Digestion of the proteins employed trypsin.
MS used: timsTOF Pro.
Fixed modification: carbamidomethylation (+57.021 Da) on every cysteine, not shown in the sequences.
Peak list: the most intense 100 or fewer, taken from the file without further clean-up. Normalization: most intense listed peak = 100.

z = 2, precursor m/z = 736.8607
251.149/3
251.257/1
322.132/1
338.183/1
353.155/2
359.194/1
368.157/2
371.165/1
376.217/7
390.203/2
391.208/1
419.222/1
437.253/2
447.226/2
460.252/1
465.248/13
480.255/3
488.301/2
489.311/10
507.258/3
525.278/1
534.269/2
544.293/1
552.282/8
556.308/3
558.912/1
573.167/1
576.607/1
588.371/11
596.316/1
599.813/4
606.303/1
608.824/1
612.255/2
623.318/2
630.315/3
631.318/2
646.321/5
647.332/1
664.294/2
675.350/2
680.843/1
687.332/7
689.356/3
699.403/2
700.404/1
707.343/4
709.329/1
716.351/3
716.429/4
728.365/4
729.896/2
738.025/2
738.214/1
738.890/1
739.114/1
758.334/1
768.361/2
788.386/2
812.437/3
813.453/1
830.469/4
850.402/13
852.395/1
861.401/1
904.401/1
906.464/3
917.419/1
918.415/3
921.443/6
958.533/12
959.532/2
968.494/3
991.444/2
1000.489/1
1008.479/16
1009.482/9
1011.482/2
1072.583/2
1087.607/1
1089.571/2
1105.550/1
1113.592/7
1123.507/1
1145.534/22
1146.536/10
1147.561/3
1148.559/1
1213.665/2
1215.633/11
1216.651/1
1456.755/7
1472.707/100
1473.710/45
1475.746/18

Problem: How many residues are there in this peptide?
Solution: It contains 12 residues.

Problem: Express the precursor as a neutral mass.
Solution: 1471.707 Da, from (m/z − 1.00728) × 2.

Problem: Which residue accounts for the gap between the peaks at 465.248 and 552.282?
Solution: The step is 87.034; serine (S) has residue mass 87.032 and matches it.

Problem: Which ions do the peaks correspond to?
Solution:
556.308 y4
687.332 y5 +M
850.402 y6 +Y
921.443 y7 +A
1008.479 y8 +S
1145.534 y9 +H
465.248 b4
552.282 b5 +S
623.318 b6 +A
917.419 b8 +YM
904.401 y7-NH3
991.444 y8-NH3
534.269 b5-H2O
768.361 b7-H2O
437.253 a4
1472.707 precursor
338.183 internal LHS
1009.482 y8 13C
1146.536 y9 13C
1473.710 precursor 13C

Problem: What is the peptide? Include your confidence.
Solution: DVLHSAYMPHFR (99%)

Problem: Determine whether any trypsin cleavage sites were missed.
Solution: No missed sites.

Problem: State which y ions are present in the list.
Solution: y4, y5, y6, y7, y8 and y9.

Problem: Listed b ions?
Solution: b4, b5, b6 and b8.